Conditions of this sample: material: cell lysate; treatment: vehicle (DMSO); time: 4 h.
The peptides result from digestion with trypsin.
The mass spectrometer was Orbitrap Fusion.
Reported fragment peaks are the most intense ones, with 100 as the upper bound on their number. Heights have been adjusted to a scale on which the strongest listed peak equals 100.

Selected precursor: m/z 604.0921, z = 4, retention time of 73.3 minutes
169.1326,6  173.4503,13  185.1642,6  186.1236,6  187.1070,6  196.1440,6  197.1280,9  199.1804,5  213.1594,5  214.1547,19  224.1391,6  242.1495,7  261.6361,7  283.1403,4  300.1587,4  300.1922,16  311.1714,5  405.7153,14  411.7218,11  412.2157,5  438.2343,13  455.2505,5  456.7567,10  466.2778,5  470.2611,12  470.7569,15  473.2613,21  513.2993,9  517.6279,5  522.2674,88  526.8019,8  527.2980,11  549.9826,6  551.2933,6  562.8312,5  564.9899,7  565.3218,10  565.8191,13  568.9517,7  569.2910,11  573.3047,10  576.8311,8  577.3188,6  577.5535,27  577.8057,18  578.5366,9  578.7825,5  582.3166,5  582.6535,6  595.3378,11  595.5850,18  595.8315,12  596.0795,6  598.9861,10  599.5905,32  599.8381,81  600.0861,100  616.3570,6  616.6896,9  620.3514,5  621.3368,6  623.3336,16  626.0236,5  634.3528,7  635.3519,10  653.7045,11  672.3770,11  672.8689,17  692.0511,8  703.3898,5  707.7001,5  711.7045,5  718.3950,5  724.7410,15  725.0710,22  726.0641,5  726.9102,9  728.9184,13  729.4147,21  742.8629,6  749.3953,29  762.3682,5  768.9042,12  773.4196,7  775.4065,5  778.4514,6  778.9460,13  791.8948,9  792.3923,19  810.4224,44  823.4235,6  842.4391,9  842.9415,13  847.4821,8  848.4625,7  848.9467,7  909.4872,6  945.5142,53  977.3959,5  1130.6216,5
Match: QIVDHKHVLVNGKPVNIPSYR
Est. probability: 0.99
Elemental formula: C109H177N33O29
Calculated monoisotopic mass: 2412.3390 Da
Precursor mass error: +0.1 ppm
Share of listed intensity explained: 52%
Backbone bonds with an ion: 11 of 20
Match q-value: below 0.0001
Protein match: Small ribosomal subunit protein uS4 (rpsD, C0CVG0)
Protein positions: 69-89
Taxon: [Clostridium] asparagiforme
Measured neutral mass: 2412.339 Da
Stretches of unproven order: Q1-I2, V3-K6, V10-N11, G12-K13, P18-R21
Fragment ions:
600.09: precursor-NH3++++ isotope
522.27: y4+
599.84: precursor-NH3++++
945.51: y8+
599.59: precursor-H2O++++
749.40: y6+
725.07: y19+++ isotope
729.41: y13++ isotope
473.26: y8++
214.15: a2+
470.76: b8-NH3++
724.74: y19+++
728.92: y13++
438.23: b4-H2O+
565.82: y10++
470.26: b8-H2O++
527.30: b9-NH3++
672.38: y12++
565.32: y15+++ isotope
635.35: y5+
526.80: b9-H2O++
576.83: b10-NH3++
564.99: y15+++
261.64: y4++
242.15: b2+
848.46: y7+
778.45: y14++
224.14: b2-H2O+
412.22: int. NIPS
311.17: int. PVN
703.39: b6-H2O+
1130.62: y10+